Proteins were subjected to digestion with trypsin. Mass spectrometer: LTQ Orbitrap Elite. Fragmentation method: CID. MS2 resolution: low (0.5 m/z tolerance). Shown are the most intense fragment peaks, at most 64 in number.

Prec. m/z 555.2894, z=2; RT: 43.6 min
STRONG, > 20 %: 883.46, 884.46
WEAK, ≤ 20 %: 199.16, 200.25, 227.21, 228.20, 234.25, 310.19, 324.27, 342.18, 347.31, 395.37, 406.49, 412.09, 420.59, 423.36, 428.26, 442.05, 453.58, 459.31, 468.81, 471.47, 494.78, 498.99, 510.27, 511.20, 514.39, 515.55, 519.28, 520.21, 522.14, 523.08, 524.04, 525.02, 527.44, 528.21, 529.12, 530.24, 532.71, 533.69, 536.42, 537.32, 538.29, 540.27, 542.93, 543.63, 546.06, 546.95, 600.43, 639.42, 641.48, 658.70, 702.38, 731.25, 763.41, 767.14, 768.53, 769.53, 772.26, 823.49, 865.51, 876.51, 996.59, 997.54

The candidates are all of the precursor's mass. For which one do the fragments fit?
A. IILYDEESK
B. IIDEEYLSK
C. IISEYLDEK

Best fit: B
Ion matches (b and y): 7 for A, 15 for B and 5 for C.

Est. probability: 99%
Assigned peaks:
234.25 y2
347.31 y3
510.27 y4
639.42 y5
883.46 y7
996.59 y8
227.21 b2
342.18 b3
600.43 b5
763.41 b6
876.51 b7
324.27 b3-H2O
199.16 a2
546.06 p-H2O²⁺
884.46 y7 iso1
997.54 y8 iso1